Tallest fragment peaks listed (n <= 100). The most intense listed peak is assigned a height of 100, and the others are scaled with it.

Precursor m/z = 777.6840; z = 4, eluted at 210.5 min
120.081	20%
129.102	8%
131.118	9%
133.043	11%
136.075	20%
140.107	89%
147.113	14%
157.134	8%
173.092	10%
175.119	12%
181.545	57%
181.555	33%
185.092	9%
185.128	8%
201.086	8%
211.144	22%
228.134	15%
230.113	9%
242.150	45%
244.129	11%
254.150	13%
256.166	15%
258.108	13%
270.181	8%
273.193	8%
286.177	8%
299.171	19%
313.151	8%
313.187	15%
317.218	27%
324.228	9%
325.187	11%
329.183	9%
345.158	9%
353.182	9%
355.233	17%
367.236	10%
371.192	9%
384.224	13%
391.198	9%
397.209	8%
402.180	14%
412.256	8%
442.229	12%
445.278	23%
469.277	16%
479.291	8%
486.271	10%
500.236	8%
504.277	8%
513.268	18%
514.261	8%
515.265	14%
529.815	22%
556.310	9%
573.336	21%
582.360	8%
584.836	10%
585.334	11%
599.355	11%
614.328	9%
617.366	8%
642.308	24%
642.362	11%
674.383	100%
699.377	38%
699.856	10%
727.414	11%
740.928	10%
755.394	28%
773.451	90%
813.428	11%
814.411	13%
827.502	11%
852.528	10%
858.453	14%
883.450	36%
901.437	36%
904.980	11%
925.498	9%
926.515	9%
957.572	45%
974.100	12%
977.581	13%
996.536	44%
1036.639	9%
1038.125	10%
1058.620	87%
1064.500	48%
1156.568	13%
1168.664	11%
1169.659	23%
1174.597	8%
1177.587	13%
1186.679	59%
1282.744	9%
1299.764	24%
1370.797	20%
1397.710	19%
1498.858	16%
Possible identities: {"AALQEELQLC(cam)K(prop)GLVQALQTK(prop)VTQQGLK": "high, 90%"}
Modified residues: carbamidomethylation on C10, propionylation on K11 and propionylation on K20
Molecular formula: C136H235N37O43S
Matched intensity: 60%
Cleavages seen: 21 of 26
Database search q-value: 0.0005
Source protein: Fatty acid synthase (FASN, P49327)
Residues: 1132-1158
Observed mass: 3106.707 Da
Assignments:
129.10 y1-H2O
133.04 immonium C(cam)
147.11 y1
157.13 int. AL-CO
185.13 int. AL
228.13 int. VQ
230.11 int. QT
242.15 int. LQ
256.17 b3
258.11 int. QE
270.18 int. GLV
286.18 int. TK(prop)
299.17 int. VQA
313.19 int. ALQ
317.22 y3
329.18 y6-NH3 2+
345.16 int. C(cam)K(prop)
353.18 int. LQE-H2O
355.23 int. LQL
371.19 int. LQE
384.22 b4
402.18 int. QLC(cam)
412.26 int. LVQA
442.23 int. ALQE
445.28 y4
479.29 y8 2+
500.24 int. LQEE
513.27 b5
515.27 int. LQLC(cam)
529.82 y9 2+
556.31 y5-NH3
573.34 y5
584.84 y10-H2O 2+
585.33 y10-NH3 2+
642.31 b6
674.38 y6
740.93 y13-H2O 2+
755.39 b7
773.45 y7
883.45 b8
904.98 b16 2+
957.57 y8
996.54 b9
1058.62 y9
1156.57 b10
1168.66 y10-H2O
1169.66 y10-NH3
1186.68 y10
1282.74 y11-NH3
1299.76 y11
1370.80 y12
1397.71 b12
1498.86 y13

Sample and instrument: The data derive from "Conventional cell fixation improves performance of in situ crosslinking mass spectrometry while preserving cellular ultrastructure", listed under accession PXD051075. The study's record names Escherichia coli and Homo sapiens. Conditions of this sample: strain: A549; material: cells; treatment: 4% formaldehyde fixation; dose: 1 mM labeling reagent; time: 30 min labeling; medium: Ham's F-12K with 10% FBS. Enzyme used for proteolysis: trypsin. Instrument = Orbitrap Eclipse; fragmentation = HCD.